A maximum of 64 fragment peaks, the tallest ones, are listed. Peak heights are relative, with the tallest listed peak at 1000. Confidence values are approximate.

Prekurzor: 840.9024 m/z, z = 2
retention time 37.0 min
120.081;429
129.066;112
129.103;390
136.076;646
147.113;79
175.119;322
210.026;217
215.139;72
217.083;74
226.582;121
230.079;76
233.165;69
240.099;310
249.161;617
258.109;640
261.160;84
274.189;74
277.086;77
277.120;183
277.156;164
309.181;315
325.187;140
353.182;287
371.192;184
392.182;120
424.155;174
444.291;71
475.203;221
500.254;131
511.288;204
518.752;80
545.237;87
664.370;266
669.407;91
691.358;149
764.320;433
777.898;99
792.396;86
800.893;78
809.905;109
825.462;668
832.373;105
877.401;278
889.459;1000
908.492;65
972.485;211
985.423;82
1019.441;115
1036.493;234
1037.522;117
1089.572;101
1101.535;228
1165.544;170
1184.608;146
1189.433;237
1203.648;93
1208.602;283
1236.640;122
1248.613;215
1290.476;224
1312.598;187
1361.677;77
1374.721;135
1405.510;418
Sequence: NDNTFDN[Deamidated]STNIAVVR
Est. probability: 0.25
Alternative assignments: NDNTFDNSTN[Deamidated]IAVVR (0.15); KGC[Carbamidomethyl]SEVDLLLEM[Oxidation]DR (0.10); something unlisted (0.50)
Observed mass: 1679.790 Da
Matched peaks for the first candidate: F immonium at 120.08, y1+ at 175.12, y11+ at 1236.64, precursor-NH3++ at 832.37, y10+ at 1089.57, b2+ at 230.08, y2+ at 274.19, y4+ at 444.29

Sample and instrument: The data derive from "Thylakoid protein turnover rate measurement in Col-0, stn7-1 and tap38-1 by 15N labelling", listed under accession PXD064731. Sampled organism(s): Arabidopsis thaliana. Enzymatic digestion was performed using trypsin. Fragment spectra were generated by HCD and measured on Orbitrap Exploris 240.